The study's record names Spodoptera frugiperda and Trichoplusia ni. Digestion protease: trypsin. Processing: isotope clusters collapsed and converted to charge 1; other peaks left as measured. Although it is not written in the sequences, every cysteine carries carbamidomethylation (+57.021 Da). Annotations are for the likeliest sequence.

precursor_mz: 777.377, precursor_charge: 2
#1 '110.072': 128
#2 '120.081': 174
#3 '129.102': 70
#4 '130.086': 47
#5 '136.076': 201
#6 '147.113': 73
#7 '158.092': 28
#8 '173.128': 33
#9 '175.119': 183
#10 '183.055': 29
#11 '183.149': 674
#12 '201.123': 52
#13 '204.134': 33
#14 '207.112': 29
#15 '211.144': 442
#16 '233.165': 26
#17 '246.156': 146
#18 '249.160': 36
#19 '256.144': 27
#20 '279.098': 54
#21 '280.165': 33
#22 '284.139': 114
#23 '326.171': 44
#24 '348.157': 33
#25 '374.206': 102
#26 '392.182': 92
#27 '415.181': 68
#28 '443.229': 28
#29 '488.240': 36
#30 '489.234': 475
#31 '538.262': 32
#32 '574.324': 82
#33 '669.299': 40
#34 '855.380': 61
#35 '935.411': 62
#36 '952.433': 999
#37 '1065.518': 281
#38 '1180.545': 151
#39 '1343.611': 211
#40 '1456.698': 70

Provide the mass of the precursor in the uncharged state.
Mass (neutral) 1552.739 Da, computed as (m/z − 1.00728) × 2.

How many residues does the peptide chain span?
Peptide length = 12 residues.

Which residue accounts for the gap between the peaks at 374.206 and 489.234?
The spacing comes out at 115.028. That corresponds to aspartate (D), residue mass 115.027.

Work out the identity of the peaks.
{"y1+ +R": 175.12, "y2+ +A": 246.16, "y4+ +YE": 538.26, "y5+ +M": 669.30, "y6+ +W": 855.38, "y7+ +P": 952.43, "y8+ +I": 1065.52, "y9+ +D": 1180.55, "y10+ +Y": 1343.61, "y11+ +L": 1456.70, "b2+ +PL": 211.14, "b3+ +Y": 374.21, "b4+ +D": 489.23, "y1-NH3+": 158.09, "y7-NH3+": 935.41, "a2+": 183.15, "internal-PW-CO": 256.14, "internal-YD": 279.10, "internal-PW": 284.14, "internal-DIP": 326.17, "internal-LYD": 392.18, "internal-PWM": 415.18, "immonium Y": 136.08}

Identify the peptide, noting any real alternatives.
PLYDIPWMYEAR (near certain, 99%)